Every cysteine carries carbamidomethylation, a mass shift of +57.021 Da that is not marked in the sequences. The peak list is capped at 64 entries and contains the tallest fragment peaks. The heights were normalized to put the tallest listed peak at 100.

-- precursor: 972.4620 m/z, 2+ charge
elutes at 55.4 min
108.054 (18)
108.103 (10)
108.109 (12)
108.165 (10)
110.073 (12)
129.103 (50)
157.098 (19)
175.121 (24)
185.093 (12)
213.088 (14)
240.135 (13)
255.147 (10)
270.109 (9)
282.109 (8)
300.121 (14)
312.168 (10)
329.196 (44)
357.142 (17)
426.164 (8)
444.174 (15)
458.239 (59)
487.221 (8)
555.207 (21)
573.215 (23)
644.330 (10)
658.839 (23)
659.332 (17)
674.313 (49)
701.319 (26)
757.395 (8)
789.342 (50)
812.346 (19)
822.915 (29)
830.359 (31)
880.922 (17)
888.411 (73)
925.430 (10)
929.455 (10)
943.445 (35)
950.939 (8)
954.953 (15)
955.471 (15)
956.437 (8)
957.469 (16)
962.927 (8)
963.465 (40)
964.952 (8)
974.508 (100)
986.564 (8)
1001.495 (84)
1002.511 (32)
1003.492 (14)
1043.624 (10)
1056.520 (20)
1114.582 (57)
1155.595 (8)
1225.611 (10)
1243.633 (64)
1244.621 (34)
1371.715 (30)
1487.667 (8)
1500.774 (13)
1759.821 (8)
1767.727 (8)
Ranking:
1) SPDGSEKEIIVDTDEGPR | 90%
Modified residues: none; Elemental formula: C80H130N22O34; Calculated monoisotopic mass: 1942.9120 Da; Precursor error: -1.3 ppm; Explained intensity: 65%; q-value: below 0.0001; Species: Candida albicans; Precursor neutral mass: 1942.909 Da
Ions assigned:
ion	m/z
a2	157.098
y1	175.121
b2	185.093
PD internal	213.088
y2-NH3	255.147
PDG internal	270.109
b3-H2O	282.109
b3	300.121
y3-NH3	312.168
y3	329.196
b4	357.142
b5-H2O	426.164
b5	444.174
y4	458.239
b6-H2O	555.207
b6	573.215
y6	674.313
b7	701.319
y7	789.342
b8-H2O	812.346
y15++	822.915
b8	830.359
y8	888.411
b9-H2O	925.430
b9	943.445
prec-H2O++	963.465
y9	1001.495
b10	1056.520
y10	1114.582
b11	1155.595
y11-H2O	1225.611
y11	1243.633
y12	1371.715
y13	1500.774
y16	1759.821

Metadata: The sample was prepared from Candida albicans. Sample details: material: isolated mitochondria; extract: FASP trypsin digest. The peptides result from digestion with trypsin. The spectra come from LTQ Orbitrap Elite, and fragmentation was by HCD.